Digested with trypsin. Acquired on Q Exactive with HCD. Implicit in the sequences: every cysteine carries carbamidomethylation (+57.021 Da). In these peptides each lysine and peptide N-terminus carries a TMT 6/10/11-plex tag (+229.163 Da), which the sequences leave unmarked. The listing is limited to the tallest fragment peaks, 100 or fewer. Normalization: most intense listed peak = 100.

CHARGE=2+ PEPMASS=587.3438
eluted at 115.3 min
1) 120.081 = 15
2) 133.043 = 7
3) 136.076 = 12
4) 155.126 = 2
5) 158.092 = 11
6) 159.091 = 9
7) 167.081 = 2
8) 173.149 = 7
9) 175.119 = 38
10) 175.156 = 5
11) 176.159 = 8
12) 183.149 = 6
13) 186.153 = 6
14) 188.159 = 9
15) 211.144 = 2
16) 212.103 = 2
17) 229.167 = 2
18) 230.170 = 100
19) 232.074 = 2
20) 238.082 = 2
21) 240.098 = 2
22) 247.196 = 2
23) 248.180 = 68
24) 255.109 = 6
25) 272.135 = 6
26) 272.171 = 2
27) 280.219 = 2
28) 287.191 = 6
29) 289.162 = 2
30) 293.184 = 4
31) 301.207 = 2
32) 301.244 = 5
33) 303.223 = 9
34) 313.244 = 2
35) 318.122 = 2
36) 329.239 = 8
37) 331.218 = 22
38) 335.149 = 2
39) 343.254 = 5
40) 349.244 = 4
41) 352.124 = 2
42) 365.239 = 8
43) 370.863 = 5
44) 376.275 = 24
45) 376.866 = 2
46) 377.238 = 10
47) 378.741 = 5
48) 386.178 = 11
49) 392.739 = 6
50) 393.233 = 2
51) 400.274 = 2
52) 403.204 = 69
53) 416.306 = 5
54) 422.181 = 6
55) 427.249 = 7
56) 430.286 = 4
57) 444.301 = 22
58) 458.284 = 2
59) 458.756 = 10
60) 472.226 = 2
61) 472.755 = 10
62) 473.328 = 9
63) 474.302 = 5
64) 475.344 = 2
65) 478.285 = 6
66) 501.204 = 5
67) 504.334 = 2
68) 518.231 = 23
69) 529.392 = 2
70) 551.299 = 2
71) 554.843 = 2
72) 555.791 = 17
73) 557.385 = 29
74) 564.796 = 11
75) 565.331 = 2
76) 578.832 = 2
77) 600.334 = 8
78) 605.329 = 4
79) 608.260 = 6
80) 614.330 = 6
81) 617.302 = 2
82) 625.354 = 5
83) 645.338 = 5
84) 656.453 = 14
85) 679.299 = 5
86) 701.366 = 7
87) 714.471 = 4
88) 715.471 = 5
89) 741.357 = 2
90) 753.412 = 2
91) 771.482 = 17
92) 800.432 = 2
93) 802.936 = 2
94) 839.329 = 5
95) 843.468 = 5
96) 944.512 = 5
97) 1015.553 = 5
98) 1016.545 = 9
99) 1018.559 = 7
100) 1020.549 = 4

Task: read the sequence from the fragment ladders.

The 2+ precursor ion, m/z 587.3438, has neutral mass 1172.673 Da.

Reading the y ions from the C-terminus, with water plus a proton (19.018) as the start:
y1 175.119: +156.101 = R
y2 289.162: +114.043 = N
y3 403.204: +114.042 = N
y4 518.231: +115.027 = possibly D
y5 617.302: +99.071 = V
y7 843.468: +226.166 = possibly L/I + L/I
Final y -> MH+: 330.21 = T with the terminal +229.16

b ladder, starting at 1.007 for a proton, read from the N-terminus:
b1 331.218: +330.211 = T with the terminal +229.16
b2 444.301: +113.083 = L/I
b3 557.385: +113.084 = L/I
b4 656.453: +99.068 = V
b5 771.482: +115.029 = possibly D
Step from the final b ion to the whole peptide (MH+ - H2O): 384.19 = a gap of unknown composition

What the steps support is TLLV<115.029>NNR; they leave the rest open. Leu and Ile weigh the same, so both are written L.

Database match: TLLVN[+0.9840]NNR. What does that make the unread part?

Gap 115.029 -> N[+0.9840] (115.027)
Total: 1172.672 Da calculated, 1172.673 Da from the precursor.

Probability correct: 99%
Annotated peaks:
230.170	whole tag
403.204	y3
175.119	y1
557.385	b3
518.231	y4
331.218	b1
444.301	b2
771.482	b5
656.453	b4
386.178	y3-NH3
158.092	y1-NH3
303.223	a1
272.135	y2-NH3
843.468	y7
416.306	a2
501.204	y4-NH3
578.832	parent-NH3²⁺
529.392	a3
289.162	y2
617.302	y5